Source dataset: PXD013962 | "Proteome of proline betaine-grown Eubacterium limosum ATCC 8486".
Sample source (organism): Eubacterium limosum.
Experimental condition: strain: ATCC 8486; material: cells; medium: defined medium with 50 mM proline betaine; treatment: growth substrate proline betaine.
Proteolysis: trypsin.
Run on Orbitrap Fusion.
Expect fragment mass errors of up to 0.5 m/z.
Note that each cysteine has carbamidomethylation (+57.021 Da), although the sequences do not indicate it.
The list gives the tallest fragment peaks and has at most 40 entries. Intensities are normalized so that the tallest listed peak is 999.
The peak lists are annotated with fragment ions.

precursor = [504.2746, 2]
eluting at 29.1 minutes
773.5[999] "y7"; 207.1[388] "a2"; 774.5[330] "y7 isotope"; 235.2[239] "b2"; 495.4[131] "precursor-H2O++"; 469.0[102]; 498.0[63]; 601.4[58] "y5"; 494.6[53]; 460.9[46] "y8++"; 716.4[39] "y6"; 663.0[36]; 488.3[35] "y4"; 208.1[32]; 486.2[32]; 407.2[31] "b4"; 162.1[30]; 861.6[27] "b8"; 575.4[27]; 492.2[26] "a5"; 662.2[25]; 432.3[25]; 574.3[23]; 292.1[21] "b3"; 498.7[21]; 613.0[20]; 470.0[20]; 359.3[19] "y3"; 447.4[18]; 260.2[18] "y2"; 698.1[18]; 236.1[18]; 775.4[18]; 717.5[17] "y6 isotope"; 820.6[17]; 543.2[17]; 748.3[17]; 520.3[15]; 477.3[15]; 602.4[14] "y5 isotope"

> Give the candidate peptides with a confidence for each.
SFGDLEVLK (prob. 99%)

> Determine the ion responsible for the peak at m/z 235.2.
The identity of the m/z 235.2 peak is b2: the first 2 residues (SF), charge 1+.